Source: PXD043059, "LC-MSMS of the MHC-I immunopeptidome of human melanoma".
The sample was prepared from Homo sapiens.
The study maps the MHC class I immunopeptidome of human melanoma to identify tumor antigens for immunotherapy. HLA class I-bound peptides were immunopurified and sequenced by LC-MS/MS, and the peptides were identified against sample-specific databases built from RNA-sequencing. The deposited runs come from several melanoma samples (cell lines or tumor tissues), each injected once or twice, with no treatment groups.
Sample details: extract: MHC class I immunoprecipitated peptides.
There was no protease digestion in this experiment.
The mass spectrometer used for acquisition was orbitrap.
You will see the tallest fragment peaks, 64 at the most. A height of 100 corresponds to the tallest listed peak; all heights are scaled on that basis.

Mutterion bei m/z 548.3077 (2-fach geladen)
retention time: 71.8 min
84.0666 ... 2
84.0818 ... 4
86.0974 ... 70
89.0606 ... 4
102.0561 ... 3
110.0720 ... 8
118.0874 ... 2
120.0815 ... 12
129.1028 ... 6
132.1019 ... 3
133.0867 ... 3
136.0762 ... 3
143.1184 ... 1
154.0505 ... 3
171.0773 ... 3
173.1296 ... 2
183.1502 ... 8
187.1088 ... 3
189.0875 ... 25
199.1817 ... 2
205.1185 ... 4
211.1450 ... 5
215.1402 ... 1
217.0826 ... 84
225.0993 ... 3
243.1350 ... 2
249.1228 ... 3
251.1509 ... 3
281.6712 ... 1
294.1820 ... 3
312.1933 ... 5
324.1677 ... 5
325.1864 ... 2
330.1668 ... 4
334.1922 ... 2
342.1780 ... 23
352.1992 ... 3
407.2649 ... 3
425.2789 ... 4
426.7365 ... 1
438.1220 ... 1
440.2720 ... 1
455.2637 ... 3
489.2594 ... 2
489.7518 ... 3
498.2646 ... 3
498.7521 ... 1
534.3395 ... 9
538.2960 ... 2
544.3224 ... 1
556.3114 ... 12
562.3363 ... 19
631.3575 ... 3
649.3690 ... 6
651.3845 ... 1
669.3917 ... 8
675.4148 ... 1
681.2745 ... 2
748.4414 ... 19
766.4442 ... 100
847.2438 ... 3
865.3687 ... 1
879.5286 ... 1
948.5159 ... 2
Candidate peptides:
- SEIPLTLHSV (0.99)
Precursor mass error: +3.3 ppm
Explained intensity: 83%
Bond coverage: 8 of 9
Measured neutral mass: 1094.601 Da
Residues whose order the peaks leave open: S1-E2
What each peak is:
| m/z | ion |
|---|---|
| 118.0874 | y1+ |
| 205.1185 | y2+ |
| 342.1780 | y3+ |
| 455.2637 | y4+ |
| 556.3114 | y5+ |
| 669.3917 | y6+ |
| 766.4442 | y7+ |
| 879.5286 | y8+ |
| 440.2720 | y8++ |
| 217.0826 | b2+ |
| 330.1668 | b3+ |
| 187.1088 | y2-H2O+ |
| 324.1677 | y3-H2O+ |
| 538.2960 | y5-H2O+ |
| 651.3845 | y6-H2O+ |
| 748.4414 | y7-H2O+ |
| 189.0875 | a2+ |
| 183.1502 | int. IP-CO |
| 211.1450 | int. IP |
| 215.1402 | int. LT |
| 225.0993 | int. HS |
| 243.1350 | int. EI |
| 251.1509 | int. LH |
| 294.1820 | int. PLT-H2O |
| 312.1933 | int. PLT |
| 352.1992 | int. TLH |
| 425.2789 | int. IPLT |
| 562.3363 | int. PLTLH |
| 649.3690 | int. PLTLHS |
| 86.0974 | imm. L/I |
| 102.0561 | imm. E |
| 110.0720 | imm. H |